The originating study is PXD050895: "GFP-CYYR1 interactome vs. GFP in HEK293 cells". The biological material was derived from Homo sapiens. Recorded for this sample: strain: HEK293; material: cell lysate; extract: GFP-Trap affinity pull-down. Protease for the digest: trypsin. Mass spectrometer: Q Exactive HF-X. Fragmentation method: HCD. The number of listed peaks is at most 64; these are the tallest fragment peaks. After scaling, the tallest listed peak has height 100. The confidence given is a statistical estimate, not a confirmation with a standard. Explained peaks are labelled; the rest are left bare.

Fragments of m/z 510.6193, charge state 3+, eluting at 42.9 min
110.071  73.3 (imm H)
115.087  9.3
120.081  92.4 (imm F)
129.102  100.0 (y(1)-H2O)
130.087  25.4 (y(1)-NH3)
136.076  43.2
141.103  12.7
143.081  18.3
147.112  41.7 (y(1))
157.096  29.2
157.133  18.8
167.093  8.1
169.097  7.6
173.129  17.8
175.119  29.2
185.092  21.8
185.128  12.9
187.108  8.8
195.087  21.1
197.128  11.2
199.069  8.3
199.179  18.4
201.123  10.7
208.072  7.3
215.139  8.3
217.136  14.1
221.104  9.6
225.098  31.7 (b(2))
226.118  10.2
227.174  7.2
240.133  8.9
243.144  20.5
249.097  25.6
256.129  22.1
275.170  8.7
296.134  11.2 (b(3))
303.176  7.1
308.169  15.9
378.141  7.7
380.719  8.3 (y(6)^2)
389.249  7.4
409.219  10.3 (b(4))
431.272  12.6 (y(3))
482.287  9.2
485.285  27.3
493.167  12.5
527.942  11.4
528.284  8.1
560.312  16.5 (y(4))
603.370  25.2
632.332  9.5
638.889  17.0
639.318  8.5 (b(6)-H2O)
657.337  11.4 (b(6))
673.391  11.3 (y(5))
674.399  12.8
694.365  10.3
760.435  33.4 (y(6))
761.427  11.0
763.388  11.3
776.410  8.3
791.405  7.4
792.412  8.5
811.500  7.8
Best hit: SHAIFTISLEQRK (prob. 50%) or SHAIFTISIEQRK (prob. 50%)